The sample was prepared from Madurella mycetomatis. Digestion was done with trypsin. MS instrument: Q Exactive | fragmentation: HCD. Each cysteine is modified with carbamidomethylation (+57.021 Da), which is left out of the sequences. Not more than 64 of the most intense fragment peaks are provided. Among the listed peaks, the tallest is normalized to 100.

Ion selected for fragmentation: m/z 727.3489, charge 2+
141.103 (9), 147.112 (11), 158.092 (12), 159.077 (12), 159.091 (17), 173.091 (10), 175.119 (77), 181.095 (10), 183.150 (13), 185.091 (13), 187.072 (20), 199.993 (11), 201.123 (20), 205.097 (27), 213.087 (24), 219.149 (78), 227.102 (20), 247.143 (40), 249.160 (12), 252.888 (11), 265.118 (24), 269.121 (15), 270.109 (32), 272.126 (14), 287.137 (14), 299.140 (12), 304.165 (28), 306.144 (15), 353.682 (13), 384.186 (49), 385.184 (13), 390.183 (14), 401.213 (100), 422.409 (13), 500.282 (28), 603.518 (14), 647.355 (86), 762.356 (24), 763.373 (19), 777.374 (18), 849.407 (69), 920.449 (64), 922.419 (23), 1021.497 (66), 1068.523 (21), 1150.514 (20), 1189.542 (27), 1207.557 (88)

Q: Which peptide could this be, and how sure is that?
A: VFGETASDFVPER, very strong, 99%

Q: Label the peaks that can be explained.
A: y3+ = 401.213, y11+ = 1207.557, y5+ = 647.355, a2+ = 219.149, y1+ = 175.119, y7+ = 849.407, y9+ = 1021.497, y8+ = 920.449, y3-NH3+ = 384.186, b2+ = 247.143, y4+ = 500.282, b3+ = 304.165, FG internal = 205.097, y11-H2O+ = 1189.542, PE internal = 227.102, GE internal = 187.072, y2-NH3+ = 287.137, AS internal = 159.077, y1-NH3+ = 158.092, TA internal = 173.091

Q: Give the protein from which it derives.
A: Sterigmatocystin biosynthesis P450 monooxygenase stcS (MMYC01_206571, A0A175VWC9), residues 427 to 439.

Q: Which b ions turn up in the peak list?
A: b2 and b3.